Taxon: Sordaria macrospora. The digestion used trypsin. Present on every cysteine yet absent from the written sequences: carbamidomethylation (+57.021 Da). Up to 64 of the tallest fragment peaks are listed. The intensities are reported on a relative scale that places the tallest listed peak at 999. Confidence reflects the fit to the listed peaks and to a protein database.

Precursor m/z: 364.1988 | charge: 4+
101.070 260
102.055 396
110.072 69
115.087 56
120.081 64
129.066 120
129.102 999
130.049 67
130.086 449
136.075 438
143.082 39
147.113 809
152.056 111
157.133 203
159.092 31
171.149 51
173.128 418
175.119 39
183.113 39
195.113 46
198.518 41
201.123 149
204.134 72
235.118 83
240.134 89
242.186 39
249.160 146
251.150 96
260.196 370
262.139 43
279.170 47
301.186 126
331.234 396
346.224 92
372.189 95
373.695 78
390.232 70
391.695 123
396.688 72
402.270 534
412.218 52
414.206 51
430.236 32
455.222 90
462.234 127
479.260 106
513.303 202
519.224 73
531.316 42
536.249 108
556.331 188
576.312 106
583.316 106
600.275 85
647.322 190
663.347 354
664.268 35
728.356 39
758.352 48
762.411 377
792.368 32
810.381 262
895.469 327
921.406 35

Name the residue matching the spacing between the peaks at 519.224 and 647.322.
The peaks are 128.098 apart, matching lysine (K) with residue mass 128.095.

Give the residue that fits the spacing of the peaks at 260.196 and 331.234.
The match is alanine (A): gap 71.038, residue mass 71.037.

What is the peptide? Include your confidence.
KEGGM(ox)KYIEAAIK [0.99]

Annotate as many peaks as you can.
{"y1": 147.113, "y2": 260.196, "y3": 331.234, "y4": 402.270, "y5": 531.316, "y12 2+": 663.347, "b4": 372.189, "b5": 519.224, "b6": 647.322, "b7": 810.381, "b8 2+": 462.234, "y1-H2O": 129.102, "y1-NH3": 130.086, "y2-H2O": 242.186, "y5-H2O": 513.303, "b2-H2O": 240.134, "b5-CH4SO": 455.222, "b6-CH4SO": 583.316, "b7-H2O": 792.368, "b7-H2O 2+": 396.688, "int(AA-CO)": 115.087, "int(AA)": 143.082, "E immonium": 102.055, "Y immonium": 136.075}

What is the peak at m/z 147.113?
m/z 147.113 is assigned as y1, that is, the last residue (K), charge 1+.